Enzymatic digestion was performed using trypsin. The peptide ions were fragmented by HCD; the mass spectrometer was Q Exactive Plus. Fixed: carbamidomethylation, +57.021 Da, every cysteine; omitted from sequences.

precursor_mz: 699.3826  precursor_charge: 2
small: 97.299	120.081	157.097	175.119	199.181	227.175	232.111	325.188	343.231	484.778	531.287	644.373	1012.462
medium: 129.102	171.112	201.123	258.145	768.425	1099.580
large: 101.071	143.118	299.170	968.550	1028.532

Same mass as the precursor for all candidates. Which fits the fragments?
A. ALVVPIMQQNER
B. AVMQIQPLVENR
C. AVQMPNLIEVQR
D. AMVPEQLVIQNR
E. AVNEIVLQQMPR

Candidate C. Ion types: b and y; matched: 1 for A, 4 for B, 8 for C, 1 for D and 2 for E.

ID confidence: almost certain, 99%
Assignments: 175.119 y1 +R; 531.287 y4 +EVQ; 644.373 y5 +I; 968.550 y8 +PNL; 484.778 y8(2+); 1099.580 y9 +M; 171.112 b2 +AV; 299.170 b3 +Q; 143.118 a2; 199.181 int LI-CO; 227.175 int LI; 325.188 int PNL; 101.071 imm(Q)